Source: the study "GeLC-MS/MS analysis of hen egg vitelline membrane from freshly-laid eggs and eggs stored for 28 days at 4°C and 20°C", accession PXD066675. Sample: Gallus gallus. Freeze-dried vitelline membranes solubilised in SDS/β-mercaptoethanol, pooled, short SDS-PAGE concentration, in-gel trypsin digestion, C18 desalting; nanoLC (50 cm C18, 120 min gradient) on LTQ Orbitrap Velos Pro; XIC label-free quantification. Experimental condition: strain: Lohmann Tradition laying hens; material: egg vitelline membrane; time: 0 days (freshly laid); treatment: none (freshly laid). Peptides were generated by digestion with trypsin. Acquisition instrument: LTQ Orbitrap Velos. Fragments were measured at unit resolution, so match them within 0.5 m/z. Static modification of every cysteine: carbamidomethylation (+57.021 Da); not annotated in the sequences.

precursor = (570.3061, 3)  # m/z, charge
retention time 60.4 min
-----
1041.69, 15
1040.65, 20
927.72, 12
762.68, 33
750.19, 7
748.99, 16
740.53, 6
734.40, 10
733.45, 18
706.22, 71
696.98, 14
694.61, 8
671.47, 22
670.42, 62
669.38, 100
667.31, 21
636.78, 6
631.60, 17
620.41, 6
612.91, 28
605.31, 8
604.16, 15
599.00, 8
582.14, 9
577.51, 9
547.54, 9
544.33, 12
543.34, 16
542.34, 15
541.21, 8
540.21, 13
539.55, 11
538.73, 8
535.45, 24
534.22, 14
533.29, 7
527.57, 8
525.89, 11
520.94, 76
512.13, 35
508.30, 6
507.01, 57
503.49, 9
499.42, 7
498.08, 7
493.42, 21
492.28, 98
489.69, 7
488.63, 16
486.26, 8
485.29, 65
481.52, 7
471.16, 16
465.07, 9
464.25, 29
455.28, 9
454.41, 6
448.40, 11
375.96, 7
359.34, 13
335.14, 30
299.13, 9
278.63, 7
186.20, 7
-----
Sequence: ANIATVKNDIIAYM(ox)R, 99%
Mods: oxidation on M14; Chemical formula: C74H125N21O23S; Calculated monoisotopic mass: 1707.8978 Da; Backbone bonds with an ion: 7 of 14; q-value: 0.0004; Organism: Gallus gallus; Neutral mass: 1707.896 Da
Identified fragments: 669.38: y5, 520.94: b10²⁺, 706.22: y12²⁺, 485.29: y3, 762.68: y13²⁺, 335.14: y5²⁺, 464.25: b9²⁺, 612.91: b12²⁺, 1040.65: b10, 471.16: b5 or y12³⁺, 1041.69: b10 13C, 542.34: a6, 927.72: b9, 299.13: b3, 577.51: b11²⁺, 455.28: b9-H2O²⁺, 694.61: b13²⁺, 486.26: y3 13C, 278.63: y4²⁺, 186.20: b2, 454.41: b5-NH3